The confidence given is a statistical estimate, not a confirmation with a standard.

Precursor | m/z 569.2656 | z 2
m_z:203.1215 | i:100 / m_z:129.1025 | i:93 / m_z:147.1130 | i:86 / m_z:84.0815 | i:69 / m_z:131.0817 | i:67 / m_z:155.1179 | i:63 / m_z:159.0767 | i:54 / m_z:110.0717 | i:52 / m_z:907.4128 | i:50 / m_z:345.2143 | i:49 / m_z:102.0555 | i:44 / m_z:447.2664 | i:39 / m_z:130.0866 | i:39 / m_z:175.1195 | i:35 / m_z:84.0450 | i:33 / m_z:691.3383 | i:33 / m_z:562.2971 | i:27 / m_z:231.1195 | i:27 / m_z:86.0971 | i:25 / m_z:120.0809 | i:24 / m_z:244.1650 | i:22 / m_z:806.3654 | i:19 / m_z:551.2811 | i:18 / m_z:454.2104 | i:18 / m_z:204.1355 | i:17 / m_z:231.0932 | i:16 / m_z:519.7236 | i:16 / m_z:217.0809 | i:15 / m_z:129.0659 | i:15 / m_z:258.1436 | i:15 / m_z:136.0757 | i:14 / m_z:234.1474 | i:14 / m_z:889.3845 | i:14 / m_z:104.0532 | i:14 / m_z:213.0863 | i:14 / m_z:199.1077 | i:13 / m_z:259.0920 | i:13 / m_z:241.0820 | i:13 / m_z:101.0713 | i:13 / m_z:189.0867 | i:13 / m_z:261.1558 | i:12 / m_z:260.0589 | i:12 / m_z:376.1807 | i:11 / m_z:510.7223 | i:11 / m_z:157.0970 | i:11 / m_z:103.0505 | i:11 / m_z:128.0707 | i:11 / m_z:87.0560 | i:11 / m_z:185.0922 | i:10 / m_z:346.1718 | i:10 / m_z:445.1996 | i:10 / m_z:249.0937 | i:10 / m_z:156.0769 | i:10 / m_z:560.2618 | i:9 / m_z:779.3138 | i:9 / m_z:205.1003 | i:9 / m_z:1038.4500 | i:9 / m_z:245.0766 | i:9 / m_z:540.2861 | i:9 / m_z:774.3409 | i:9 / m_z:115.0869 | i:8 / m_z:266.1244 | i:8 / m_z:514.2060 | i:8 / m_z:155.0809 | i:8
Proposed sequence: VMTDEN[+0.9840]GRSK
Match confidence: very strong, 99%
PTMs: deamidation on N6 | Precursor mass error: +3.0 ppm | Matched intensity: 50% | Observed mass: 1136.517 Da | Order taken from the database: G7-R8
Identified fragments: 84.0450 is imm. E-18; 84.0815 is imm. K-17; 102.0555 is imm. E; 104.0532 is imm. M; 129.1025 is y1-18; 130.0866 is y1-17; 147.1130 is y1; 203.1215 is a2; 231.1195 is b2; 234.1474 is y2; 346.1718 is y6(2+); 445.1996 is y8-18(2+); 447.2664 is y4; 454.2104 is y8(2+); 510.7223 is y9-18(2+); 519.7236 is y9(2+); 560.2618 is precursor-18(2+); 562.2971 is y5; 691.3383 is y6; 806.3654 is y7; 907.4128 is y8; 1038.4500 is y9

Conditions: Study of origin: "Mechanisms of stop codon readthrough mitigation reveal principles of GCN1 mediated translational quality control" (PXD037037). Species listed for the study: Caenorhabditis elegans and Homo sapiens. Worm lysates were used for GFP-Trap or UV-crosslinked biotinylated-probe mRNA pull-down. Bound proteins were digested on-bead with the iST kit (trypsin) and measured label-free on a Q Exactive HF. Proteolysis was carried out with trypsin. These are HCD spectra acquired on Q Exactive HF.